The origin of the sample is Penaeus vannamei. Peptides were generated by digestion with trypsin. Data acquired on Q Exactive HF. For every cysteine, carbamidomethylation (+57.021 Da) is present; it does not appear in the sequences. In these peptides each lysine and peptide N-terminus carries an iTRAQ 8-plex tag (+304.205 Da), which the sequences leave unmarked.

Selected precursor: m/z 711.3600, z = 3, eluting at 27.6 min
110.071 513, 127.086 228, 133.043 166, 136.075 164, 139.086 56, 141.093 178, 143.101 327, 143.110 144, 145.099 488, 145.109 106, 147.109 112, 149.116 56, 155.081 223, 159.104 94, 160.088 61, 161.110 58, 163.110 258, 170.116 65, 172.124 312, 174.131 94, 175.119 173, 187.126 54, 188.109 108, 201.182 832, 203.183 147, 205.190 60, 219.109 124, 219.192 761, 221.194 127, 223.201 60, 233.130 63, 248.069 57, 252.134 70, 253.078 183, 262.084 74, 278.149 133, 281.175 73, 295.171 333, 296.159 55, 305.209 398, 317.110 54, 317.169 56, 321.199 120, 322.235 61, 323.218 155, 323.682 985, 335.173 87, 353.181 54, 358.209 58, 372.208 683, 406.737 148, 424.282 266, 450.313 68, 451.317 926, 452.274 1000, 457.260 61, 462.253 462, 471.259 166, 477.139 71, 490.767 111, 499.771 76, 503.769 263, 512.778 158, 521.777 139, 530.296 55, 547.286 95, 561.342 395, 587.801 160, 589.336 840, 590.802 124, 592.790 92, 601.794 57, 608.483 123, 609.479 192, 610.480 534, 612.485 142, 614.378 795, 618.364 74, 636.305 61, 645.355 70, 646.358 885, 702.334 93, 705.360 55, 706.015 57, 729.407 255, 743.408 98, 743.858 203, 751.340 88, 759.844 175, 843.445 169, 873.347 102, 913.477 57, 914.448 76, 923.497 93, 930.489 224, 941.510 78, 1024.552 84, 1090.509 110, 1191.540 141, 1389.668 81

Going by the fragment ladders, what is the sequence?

With m/z 711.3600 and charge 3+, the precursor has a neutral mass of 2131.058 Da.

Series: y; read from: C-terminus; start: water plus a proton (19.018):
y1 451.317: +432.299 = K(+304.21)
y2 614.378: +163.061 = Y
y3 729.407: +115.029 = D
y4 843.445: +114.038 = N
y5 930.489: +87.044 = S
y6 1090.509: +160.020 = C(+57.02)
y7 1191.540: +101.031 = T
End of the y ladder to MH+: 940.53 = a gap that this step does not resolve

The b ions, taken from the N-terminus, build up from a proton (1.007):
b1 452.274: +451.267 = F with the terminal +304.21
b2 589.336: +137.062 = H
b3 646.358: +57.022 = G
b4 743.408: +97.050 = P
b6 941.510: +198.102 = a gap that could be P + T

What the steps support is FHGP(198.102 Da)TCSNDYK; they leave the rest open.

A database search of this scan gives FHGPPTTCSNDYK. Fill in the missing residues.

Gap 198.102 -> PT (198.100)
The whole peptide comes to 2131.062 Da, against 2131.058 measured.

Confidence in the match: 99%
What each peak is: 451.317 [y1]; 614.378 [y2]; 729.407 [y3]; 843.445 [y4]; 930.489 [y5]; 1090.509 [y6]; 1191.540 [y7]; 1389.668 [y9]; 743.858 [y10^2+]; 452.274 [b1]; 589.336 [b2]; 295.171 [b2^2+]; 646.358 [b3]; 323.682 [b3^2+]; 743.408 [b4]; 372.208 [b4^2+]; 941.510 [b6]; 471.259 [b6^2+]; 521.777 [b7^2+]; 601.794 [b8^2+]; 702.334 [b10^2+]; 759.844 [b11^2+]; 923.497 [b6-H2O]; 462.253 [b6-H2O^2+]; 1024.552 [b7-H2O]; 512.778 [b7-H2O^2+]; 592.790 [b8-H2O^2+]; 636.305 [b9-H2O^2+]; 751.340 [b11-NH3^2+]; 424.282 [a1]; 561.342 [a2]; 618.364 [a3]; 705.360 [parent-H2O^3+]; 127.086 [internal GP-CO]; 155.081 [internal GP]; 248.069 [internal CS]; 252.134 [internal GPP]; 262.084 [internal TC]; 278.149 [internal PPT-H2O]; 296.159 [internal PPT]; 317.110 [internal SND]; 353.181 [internal GPPT]; 477.139 [internal CSND]; 110.071 [imm H]; 133.043 [imm C(cam)]; 136.075 [imm Y]; 305.209 [intact tag]